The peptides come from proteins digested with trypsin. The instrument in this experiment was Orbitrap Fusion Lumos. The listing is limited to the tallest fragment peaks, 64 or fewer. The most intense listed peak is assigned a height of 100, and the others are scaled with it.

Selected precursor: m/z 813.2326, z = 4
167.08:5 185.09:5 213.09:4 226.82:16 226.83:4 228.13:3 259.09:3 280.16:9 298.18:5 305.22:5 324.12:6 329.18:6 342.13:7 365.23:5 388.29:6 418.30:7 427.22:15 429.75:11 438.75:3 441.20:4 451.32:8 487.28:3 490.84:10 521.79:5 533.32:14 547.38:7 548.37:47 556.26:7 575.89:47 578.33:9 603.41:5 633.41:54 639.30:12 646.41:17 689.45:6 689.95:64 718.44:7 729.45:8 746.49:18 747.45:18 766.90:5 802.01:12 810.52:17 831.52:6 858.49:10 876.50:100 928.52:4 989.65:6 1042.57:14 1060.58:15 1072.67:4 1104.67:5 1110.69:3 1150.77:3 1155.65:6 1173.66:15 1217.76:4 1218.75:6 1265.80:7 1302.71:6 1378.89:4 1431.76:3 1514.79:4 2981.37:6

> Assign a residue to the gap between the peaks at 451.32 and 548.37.
Peak-to-peak difference 97.05; matches proline (P), residue mass 97.05.

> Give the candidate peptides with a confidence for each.
[TMTpro]-IDITEPSIEETVQIINGLK[TMTpro]PK[TMTpro]
Confidence: high

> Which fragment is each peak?
* 167.08 = PS-H2O internal
* 185.09 = PS internal
* 228.13 = VQ internal
* 259.09 = EE internal
* 280.16 = PSI-H2O internal
* 298.18 = PSI internal
* 305.22 = cleaved tag
* 329.18 = TVQ internal
* 418.30 = b1
* 427.22 = EPSI internal
* 451.32 = y1
* 490.84 = y3++
* 533.32 = b2
* 547.38 = y4++
* 548.37 = y2
* 556.26 = PSIEE internal
* 575.89 = y5++
* 603.41 = GLK[TMTpro] internal
* 646.41 = b3
* 689.45 = y7++
* 729.45 = b4-H2O
* 747.45 = b4
* 858.49 = b5-H2O
* 876.50 = b5
* 1042.57 = b7-H2O
* 1060.58 = b7
* 1150.77 = y5
* 1155.65 = b8-H2O
* 1173.66 = b8
* 1302.71 = b9
* 1431.76 = b10
* 1514.79 = b11-H2O

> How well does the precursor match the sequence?
Calculated m/z 813.2336 implies an error of -1.2 ppm.

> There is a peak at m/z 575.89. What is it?
The ion y5++ gives the peak at m/z 575.89; it corresponds to the last 5 residues (GLKPK), charge 2+.